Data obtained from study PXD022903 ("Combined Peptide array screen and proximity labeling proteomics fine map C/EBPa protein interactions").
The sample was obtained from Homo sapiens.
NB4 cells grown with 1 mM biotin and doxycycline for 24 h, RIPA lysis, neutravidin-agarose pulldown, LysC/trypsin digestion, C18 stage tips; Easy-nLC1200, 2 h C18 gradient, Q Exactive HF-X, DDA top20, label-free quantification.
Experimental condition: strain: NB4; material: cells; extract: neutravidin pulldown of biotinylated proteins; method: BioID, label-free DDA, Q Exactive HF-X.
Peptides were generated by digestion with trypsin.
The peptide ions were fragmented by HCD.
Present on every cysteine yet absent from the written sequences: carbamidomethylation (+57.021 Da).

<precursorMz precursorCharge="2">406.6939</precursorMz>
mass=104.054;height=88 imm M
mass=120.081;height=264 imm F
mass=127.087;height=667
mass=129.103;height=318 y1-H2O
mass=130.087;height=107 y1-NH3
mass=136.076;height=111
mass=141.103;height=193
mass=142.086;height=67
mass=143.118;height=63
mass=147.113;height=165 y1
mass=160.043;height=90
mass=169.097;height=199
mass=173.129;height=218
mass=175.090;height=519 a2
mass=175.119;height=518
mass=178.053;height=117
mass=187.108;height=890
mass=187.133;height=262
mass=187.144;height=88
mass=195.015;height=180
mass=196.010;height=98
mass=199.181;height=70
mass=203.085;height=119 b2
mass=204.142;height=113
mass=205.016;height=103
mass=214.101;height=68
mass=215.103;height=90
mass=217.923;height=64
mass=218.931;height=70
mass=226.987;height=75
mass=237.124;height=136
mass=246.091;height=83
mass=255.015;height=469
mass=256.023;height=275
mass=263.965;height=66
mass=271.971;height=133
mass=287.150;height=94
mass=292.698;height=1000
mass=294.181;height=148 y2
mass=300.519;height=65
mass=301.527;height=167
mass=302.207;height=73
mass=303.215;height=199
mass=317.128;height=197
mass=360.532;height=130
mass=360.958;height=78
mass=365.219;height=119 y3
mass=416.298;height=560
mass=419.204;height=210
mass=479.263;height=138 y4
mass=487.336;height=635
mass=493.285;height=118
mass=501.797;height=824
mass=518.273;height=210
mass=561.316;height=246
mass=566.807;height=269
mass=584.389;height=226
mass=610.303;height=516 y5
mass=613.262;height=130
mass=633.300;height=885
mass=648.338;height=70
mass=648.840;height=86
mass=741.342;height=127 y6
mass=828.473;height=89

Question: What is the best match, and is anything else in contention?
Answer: AMMNAFK
Certainty: secure, 99%

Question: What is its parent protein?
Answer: Transcription initiation factor IIB (GTF2B, Q00403), residues 113 to 119.

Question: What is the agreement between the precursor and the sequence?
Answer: The mass error is +1.5 ppm, as the calculated m/z is 406.6933.

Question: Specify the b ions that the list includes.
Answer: b2.

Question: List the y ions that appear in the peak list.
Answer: y1, y2, y3, y4, y5 and y6.